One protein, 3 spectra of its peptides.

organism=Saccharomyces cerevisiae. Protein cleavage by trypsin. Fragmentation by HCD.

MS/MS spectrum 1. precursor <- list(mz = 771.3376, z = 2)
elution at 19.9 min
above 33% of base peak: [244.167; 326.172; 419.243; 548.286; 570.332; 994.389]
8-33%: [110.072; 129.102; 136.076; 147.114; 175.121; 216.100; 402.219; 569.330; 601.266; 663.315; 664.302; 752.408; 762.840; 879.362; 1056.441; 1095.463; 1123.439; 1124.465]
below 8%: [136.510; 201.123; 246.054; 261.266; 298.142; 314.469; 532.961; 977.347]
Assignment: SQNRDYDDEPFR - 99%
Explained peaks: 994.389 b8 | 548.286 y4 | 419.243 y3 | 663.315 y5 | 1123.439 b9 | 879.362 b7 | 175.121 y1 | 216.100 b2 | 402.219 y3-NH3 | 601.266 b5 | 136.076 immonium Y | 1056.441 y8

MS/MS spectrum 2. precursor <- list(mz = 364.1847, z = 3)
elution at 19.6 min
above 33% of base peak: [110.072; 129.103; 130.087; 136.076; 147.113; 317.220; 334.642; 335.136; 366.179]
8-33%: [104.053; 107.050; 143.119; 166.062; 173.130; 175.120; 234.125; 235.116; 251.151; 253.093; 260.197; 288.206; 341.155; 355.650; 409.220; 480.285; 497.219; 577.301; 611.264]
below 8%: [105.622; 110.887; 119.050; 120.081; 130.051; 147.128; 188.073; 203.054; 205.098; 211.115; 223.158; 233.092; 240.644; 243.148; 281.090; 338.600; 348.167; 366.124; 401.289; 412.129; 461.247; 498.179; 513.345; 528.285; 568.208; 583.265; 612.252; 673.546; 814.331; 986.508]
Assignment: IHDMNYGLK - 99%
Explained peaks: 136.076 immonium Y | 147.113 y1 | 366.179 b3 | 317.220 y3 | 130.087 y1-NH3 | 129.103 y1-H2O | 335.136 internal NYG | 110.072 immonium H | 251.151 b2 | 260.197 y2 | 577.301 y5-NH3 | 253.093 internal HD | 480.285 y4 | 497.219 b4 | 611.264 b5 | 104.053 immonium M | 240.644 y4 2+ | 583.265 a5 | 348.167 b3-H2O | 223.158 a2 | 498.179 internal HDMN

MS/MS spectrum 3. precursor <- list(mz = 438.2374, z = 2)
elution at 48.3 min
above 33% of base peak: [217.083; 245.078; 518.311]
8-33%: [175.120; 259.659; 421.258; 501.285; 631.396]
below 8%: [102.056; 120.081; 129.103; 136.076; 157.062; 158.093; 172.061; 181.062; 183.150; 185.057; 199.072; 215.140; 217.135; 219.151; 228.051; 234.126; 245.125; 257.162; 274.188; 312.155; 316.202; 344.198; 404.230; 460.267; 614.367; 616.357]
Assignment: DELPFVR - 99%
Explained peaks: 518.311 y4 | 245.078 b2 | 217.083 a2 | 631.396 y5 | 259.659 y4 2+ | 175.120 y1 | 421.258 y3 | 501.285 y4-NH3 | 120.081 immonium F | 257.162 y2-NH3 | 274.188 y2 | 102.056 immonium E | 344.198 internal PFV | 404.230 y3-NH3 | 158.093 y1-NH3 | 614.367 y5-NH3 | 316.202 y5 2+

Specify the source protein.
ATP-dependent RNA helicase MSS116, mitochondrial (MSS116, P15424).

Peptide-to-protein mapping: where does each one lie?
IHDMNYGLK (203-211), DELPFVR (483-489), SQNRDYDDEPFR (627-638).

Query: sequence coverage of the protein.
4% (28 of 664 residues).